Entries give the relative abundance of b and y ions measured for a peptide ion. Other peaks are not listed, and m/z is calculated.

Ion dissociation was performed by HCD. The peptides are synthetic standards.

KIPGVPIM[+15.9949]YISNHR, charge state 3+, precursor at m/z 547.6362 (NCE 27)
242.186 (11) b2
257.130 (1) y4(2+)
296.694 (3) b6(2+)
312.178 (1) y2
313.672 (1) y5(2+)
339.239 (1) b3
353.237 (1) b7(2+)
395.204 (1) y6(2+)
426.221 (2) y3
426.754 (3) b8(2+)
468.721 (3) y7(2+)
495.329 (5) b5
508.286 (2) b9(2+)
513.253 (12) y4
525.263 (1) y8(2+)
573.790 (33) y9(2+)
592.382 (1) b6
623.324 (3) y10(2+)
626.337 (5) y5
651.835 (3) y11(2+)
700.361 (100) y12(2+)
705.466 (3) b7
756.903 (4) y13(2+)
789.400 (8) y6
852.501 (1) b8
936.436 (4) y7
1015.565 (1) b9
1049.520 (1) y8
1146.572 (6) y9

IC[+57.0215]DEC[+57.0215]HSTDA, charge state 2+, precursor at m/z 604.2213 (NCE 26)
205.082 (13) y2
274.122 (44) b2
389.149 (5) b3
451.660 (5) b7(2+)
530.221 (8) y5
547.679 (37) y9(2+)
559.698 (33) b9(2+)
690.251 (14) y6
819.294 (10) y7
934.321 (100) y8
1003.361 (9) b8
1094.351 (80) y9

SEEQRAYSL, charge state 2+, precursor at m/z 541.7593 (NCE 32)
132.102 (33) y1
217.082 (51) b2
219.134 (65) y2
315.646 (5) b5(2+)
346.124 (6) b3
351.164 (5) b6(2+)
382.197 (2) y3
432.696 (1) b7(2+)
474.183 (1) b4
476.212 (1) b8(2+)
609.336 (17) y5
630.284 (28) b5
701.321 (35) b6
737.394 (39) y6
864.385 (54) b7
866.437 (100) y7
951.417 (22) b8
995.479 (4) y8

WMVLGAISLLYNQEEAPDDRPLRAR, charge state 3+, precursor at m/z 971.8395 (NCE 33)
175.119 (10) y1
246.156 (4) y2
318.127 (100) b2
384.751 (10) y6(2+)
417.195 (42) b3
442.265 (16) y7(2+)
530.280 (4) b4
548.305 (3) y9(2+)
583.823 (7) y10(2+)
612.394 (20) y5
658.338 (7) b6
768.495 (36) y6
771.422 (3) b7
883.522 (32) y7
915.448 (11) y15(2+)
971.538 (7) b9
971.990 (17) y16(2+)
1028.532 (8) y17(2+)
1072.048 (26) y18(2+)
1128.590 (15) y19(2+)
1164.109 (13) y20(2+)
1166.639 (4) y10
1192.620 (31) y21(2+)
1249.161 (22) y22(2+)
1298.696 (19) y23(2+)
1364.216 (7) y24(2+)

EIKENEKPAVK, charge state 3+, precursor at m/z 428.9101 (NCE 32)
147.113 (46) y1
207.639 (21) y4(2+)
243.134 (2) b2
246.181 (33) y2
271.687 (3) y5(2+)
317.218 (15) y3
371.229 (1) b3
393.229 (4) y7(2+)
414.271 (100) y4
457.751 (9) y8(2+)
484.756 (1) b8(2+)
500.271 (2) b4
520.275 (1) b9(2+)
521.798 (33) y9(2+)
542.366 (8) y5
569.809 (5) b10(2+)
578.340 (3) y10(2+)
614.314 (2) b5
671.409 (2) y6
743.357 (2) b6
785.452 (4) y7
871.452 (1) b7
914.494 (5) y8

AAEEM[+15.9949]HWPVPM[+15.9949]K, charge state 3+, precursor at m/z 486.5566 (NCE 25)
143.081 (46) b2
147.113 (3) y1
196.104 (1) y3(2+)
272.124 (5) b3
294.148 (2) y2
294.165 (4) y5(2+)
343.134 (1) b6(2+)
387.204 (3) y6(2+)
391.201 (64) y3
401.167 (1) b4
436.174 (5) b7(2+)
455.734 (4) y7(2+)
484.700 (1) b8(2+)
490.269 (3) y4
529.252 (10) y8(2+)
534.234 (1) b9(2+)
548.202 (1) b5
582.761 (1) b10(2+)
587.322 (34) y5
593.773 (23) y9(2+)
658.294 (100) y10(2+)
685.261 (5) b6
693.813 (46) y11(2+)
773.401 (6) y6
871.340 (2) b7
910.460 (2) y7
1057.496 (1) y8
1067.462 (1) b9

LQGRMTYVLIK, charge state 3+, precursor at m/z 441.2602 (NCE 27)
147.113 (30) y1
187.144 (3) y3(2+)
242.150 (10) b2
260.197 (14) y2
373.281 (8) y3
472.349 (7) y4
475.250 (4) b8(2+)
531.792 (2) b9(2+)
540.815 (94) y9(2+)
586.313 (2) b5
604.845 (100) y10(2+)
635.413 (3) y5
687.361 (2) b6
736.460 (2) y6
949.492 (16) b8
1062.576 (11) b9

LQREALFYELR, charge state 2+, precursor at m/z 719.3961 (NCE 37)
175.119 (100) y1
242.150 (22) b2
288.203 (64) y2
356.211 (2) b6(2+)
364.192 (5) y5(2+)
398.251 (17) b3
417.246 (9) y3
420.734 (2) y6(2+)
429.745 (2) b7(2+)
511.277 (4) b8(2+)
527.294 (6) b4
580.309 (21) y4
598.331 (10) b5
598.825 (12) y9(2+)
662.854 (7) y10(2+)
711.415 (29) b6
727.377 (33) y5
840.461 (27) y6
858.483 (48) b7
911.499 (38) y7
1021.547 (23) b8
1040.541 (44) y8
1150.589 (64) b9
1263.673 (9) b10

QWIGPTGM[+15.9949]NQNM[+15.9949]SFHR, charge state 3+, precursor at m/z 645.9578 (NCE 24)
175.119 (6) y1
312.178 (3) y2
315.145 (14) b2
347.160 (1) y5(2+)
404.182 (1) y6(2+)
428.229 (7) b3
459.246 (1) y3
485.251 (1) b4
525.233 (2) y8(2+)
546.278 (3) y4
598.750 (3) y9(2+)
627.261 (11) y10(2+)
677.785 (4) y11(2+)
693.314 (2) y5
726.311 (37) y12(2+)
754.822 (100) y13(2+)
807.357 (6) y6
811.364 (44) y14(2+)
904.404 (3) y15(2+)
935.415 (1) y7
1049.458 (2) y8
1253.515 (1) y10

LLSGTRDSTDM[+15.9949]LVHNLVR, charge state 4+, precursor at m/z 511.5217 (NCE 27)
175.119 (2) y1
227.175 (8) b2
274.187 (1) y2
314.207 (1) b3
319.690 (2) y5(2+)
369.224 (1) y6(2+)
371.229 (1) b4
387.271 (1) y3
425.767 (1) y7(2+)
499.284 (2) y8(2+)
501.314 (2) y4
552.939 (1) b15(3+)
556.798 (1) y9(2+)
558.286 (1) y14(3+)
577.293 (5) y15(3+)
597.277 (1) b11(2+)
606.304 (100) y16(3+)
607.322 (1) y10(2+)
638.373 (5) y5
643.999 (22) y17(3+)
650.838 (1) y11(2+)
653.819 (1) b12(2+)
737.442 (1) y6
850.526 (1) y7
908.952 (1) y16(2+)

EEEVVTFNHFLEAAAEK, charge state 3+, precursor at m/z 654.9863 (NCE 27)
147.113 (5) y1
259.092 (11) b2
276.155 (4) y2
347.193 (4) y3
388.135 (5) b3
487.203 (4) b4
489.267 (5) y5
508.264 (7) y9(2+)
565.285 (12) y10(2+)
618.309 (5) y6
638.820 (20) y11(2+)
689.344 (100) y12(2+)
731.393 (8) y7
738.878 (100) y13(2+)
788.412 (26) y14(2+)
852.933 (29) y15(2+)
878.462 (6) y8
917.455 (3) y16(2+)
1015.521 (7) y9

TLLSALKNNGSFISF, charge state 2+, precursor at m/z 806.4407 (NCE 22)
166.086 (17) y1
215.139 (52) b2
253.118 (100) y2
328.223 (30) b3
366.202 (29) y3
415.255 (12) b4
486.292 (16) b5
513.271 (15) y4
550.309 (17) b11(2+)
599.376 (24) b6
623.843 (83) b12(2+)
657.324 (4) y6
680.385 (81) b13(2+)
699.375 (25) y13(2+)
723.901 (79) b14(2+)
727.471 (7) b7
771.367 (4) y7
841.514 (7) b8
885.410 (6) y8
955.557 (10) b9
1012.579 (8) b10
1013.505 (25) y9
1099.611 (27) b11
1126.589 (21) y10
1197.626 (11) y11
1246.679 (69) b12
1284.658 (24) y12
1359.763 (37) b13
1397.742 (12) y13

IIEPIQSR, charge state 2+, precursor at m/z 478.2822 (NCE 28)
175.119 (2) y1
227.175 (47) b2
252.150 (2) y4(2+)
262.151 (7) y2
300.677 (17) y5(2+)
356.218 (9) b3
365.198 (2) y6(2+)
390.210 (10) y3
421.740 (1) y7(2+)
453.271 (1) b4
503.294 (4) y4
600.346 (100) y5
729.389 (98) y6
842.473 (11) y7